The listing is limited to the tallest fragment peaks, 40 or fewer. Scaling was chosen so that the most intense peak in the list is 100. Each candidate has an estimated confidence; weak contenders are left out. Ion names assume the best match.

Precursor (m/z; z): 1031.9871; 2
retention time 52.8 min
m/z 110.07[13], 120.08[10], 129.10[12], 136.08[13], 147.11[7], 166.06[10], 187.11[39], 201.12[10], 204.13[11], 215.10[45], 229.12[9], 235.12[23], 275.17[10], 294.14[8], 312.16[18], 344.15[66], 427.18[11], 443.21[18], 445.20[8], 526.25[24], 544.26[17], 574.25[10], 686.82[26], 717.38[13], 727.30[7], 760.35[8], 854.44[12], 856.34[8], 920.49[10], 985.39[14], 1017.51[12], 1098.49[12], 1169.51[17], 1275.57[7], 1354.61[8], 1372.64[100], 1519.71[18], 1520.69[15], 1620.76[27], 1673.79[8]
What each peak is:
ion	m/z
y1	147.11
y2	204.13
y3	275.17
y7	717.38
y8	854.44
y9	1017.51
y12	1372.64
y12++	686.82
y13	1519.71
y13++	760.35
y14	1620.76
b2	215.10
b3	344.15
b4	443.21
b5	544.26
y1-H2O	129.10
b5-H2O	526.25
a2	187.11
internal VT	201.12
internal VE	229.12
internal PEEYHA	727.30
imm(H)	110.07
imm(F)	120.08
imm(Y)	136.08
Best hit: DVEVTFPEEYHAEELAGK (0.99)
Modifications: none; Molecular formula: C92H135N21O33; Calculated mass: 2061.9531 Da; Precursor error: +3.2 ppm; Share of listed intensity explained: 74%; Backbone bonds with an ion: 11 of 17; Organism: Bacillus amyloliquefaciens; Order not shown by the fragments: D1-V2, P7-E9, A12-L15

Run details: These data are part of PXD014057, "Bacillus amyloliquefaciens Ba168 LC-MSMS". Organism: Bacillus amyloliquefaciens. The sample: strain: Ba168 (CGMCC 6462); material: culture supernatant proteins; medium: inorganic nitrogen medium (glucose, ammonium sulfate); time: 72 h; extract: ammonium sulfate precipitate, tryptic digest. Enzyme used for proteolysis: trypsin. Tandem mass spectra were obtained on Q Exactive.